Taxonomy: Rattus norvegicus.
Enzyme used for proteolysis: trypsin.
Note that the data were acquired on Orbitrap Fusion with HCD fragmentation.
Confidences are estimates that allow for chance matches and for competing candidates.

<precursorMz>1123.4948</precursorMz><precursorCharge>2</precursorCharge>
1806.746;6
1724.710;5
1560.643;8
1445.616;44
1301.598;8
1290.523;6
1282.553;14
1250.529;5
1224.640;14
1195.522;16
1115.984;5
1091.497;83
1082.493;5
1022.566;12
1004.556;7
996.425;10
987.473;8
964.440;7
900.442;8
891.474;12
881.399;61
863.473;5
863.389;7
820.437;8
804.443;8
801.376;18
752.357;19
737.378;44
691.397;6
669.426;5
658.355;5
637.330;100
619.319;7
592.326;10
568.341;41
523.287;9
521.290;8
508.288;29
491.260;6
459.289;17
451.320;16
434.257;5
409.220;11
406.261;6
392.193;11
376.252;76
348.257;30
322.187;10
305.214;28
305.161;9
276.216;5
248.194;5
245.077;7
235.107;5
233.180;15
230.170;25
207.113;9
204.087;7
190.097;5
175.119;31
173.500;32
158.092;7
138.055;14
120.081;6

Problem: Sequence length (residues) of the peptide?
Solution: 16 residues.

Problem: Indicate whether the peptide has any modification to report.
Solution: Yes, the peptide has a TMTpro tag on the N-terminus and oxidation on M2.

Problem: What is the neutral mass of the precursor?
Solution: 2244.975 Da, i.e. (m/z − 1.00728) × 2.

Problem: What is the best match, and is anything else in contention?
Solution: (tmtpro)-AM(ox)YDYSAQDEDEVSFR
Confidence: 0.99
Lower-ranked matches: none in contention

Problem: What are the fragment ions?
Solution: 175.119 -> y1 +R, 322.187 -> y2 +F, 409.220 -> y3 +S, 508.288 -> y4 +V, 637.330 -> y5 +E, 752.357 -> y6 +D, 881.399 -> y7 +E, 996.425 -> y8 +D, 1195.522 -> y10 +AQ, 1282.553 -> y11 +S, 1445.616 -> y12 +Y, 1560.643 -> y13 +D, 376.252 -> b1 +(tmtpro)-A, 523.287 -> b2 +M(ox), 801.376 -> b4 +YD, 964.440 -> b5 +Y, 158.092 -> y1-NH3, 305.161 -> y2-NH3, 392.193 -> y3-NH3, 491.260 -> y4-NH3, 619.319 -> y5-H2O, 863.389 -> y7-H2O, 1806.746 -> y15-CH4SO, 459.289 -> b2-CH4SO, 737.378 -> b4-CH4SO, 900.442 -> b5-CH4SO, 987.473 -> b6-CH4SO, 1301.598 -> b9-CH4SO, 348.257 -> a1, 658.355 -> a3, 1091.497 -> parent-CH4SO++, 207.113 -> int(SF-CO), 235.107 -> int(SF), 245.077 -> int(DE), 120.081 -> immonium F, 305.214 -> whole tag

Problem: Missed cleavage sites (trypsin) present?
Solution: No site was missed.

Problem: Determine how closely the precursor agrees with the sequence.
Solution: Calculation gives m/z 1123.4976, hence an error of -2.5 ppm.

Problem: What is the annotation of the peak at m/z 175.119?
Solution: The annotation at m/z 175.119 is y1, which stands for the last residue (R), charge 1+.

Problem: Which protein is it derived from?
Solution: Nebulette (Nebl, D4A164), residues 960 to 975.